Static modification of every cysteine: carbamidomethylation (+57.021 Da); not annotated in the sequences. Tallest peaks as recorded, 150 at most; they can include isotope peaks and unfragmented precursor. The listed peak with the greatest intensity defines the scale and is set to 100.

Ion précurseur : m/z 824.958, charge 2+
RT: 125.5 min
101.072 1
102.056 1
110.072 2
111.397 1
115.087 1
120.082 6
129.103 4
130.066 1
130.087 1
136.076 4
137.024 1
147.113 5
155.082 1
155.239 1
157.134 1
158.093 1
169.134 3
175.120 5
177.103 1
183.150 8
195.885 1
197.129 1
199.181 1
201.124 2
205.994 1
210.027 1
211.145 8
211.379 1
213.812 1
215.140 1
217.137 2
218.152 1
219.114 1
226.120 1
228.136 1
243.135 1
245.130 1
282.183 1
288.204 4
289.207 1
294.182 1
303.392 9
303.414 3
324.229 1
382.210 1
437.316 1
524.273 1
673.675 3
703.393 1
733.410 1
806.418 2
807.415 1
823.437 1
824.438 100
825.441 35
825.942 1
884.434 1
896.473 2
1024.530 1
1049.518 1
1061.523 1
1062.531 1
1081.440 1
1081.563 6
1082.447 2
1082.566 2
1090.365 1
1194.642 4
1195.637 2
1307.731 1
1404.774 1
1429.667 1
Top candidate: LMPIIGQYTISDVAK, 0.99
Elemental formula: C75H125N17O22S
Calculated monoisotopic mass: 1647.8906 Da
Cleavages seen: 9 of 14
Protein: Probable cytochrome P450 301a1, mitochondrial (Cyp301a1, Q9V6D6)
Species: Drosophila melanogaster
Observed mass: 1647.901 Da
Order not fixed by the main ion series: L1-M2, T9-V13
Explained peaks:
101.072: immonium Q
129.103: y1-H2O
130.087: y1-NH3
136.076: immonium Y
147.113: y1
201.124: y2-NH3
217.137: a2
218.152: y2
245.130: b2
324.229: int. PII
733.410: y7
896.473: y8
1024.530: y9
1081.563: y10
1082.566: y10 isotope
1194.642: y11
1195.637: y11 isotope
1307.731: y12
1404.774: y13

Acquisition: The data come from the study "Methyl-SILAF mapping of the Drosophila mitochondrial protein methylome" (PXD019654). organism=Drosophila melanogaster. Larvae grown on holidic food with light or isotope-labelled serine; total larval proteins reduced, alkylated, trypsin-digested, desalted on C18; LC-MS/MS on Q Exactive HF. Digestion: trypsin. Peptide fragmentation: HCD.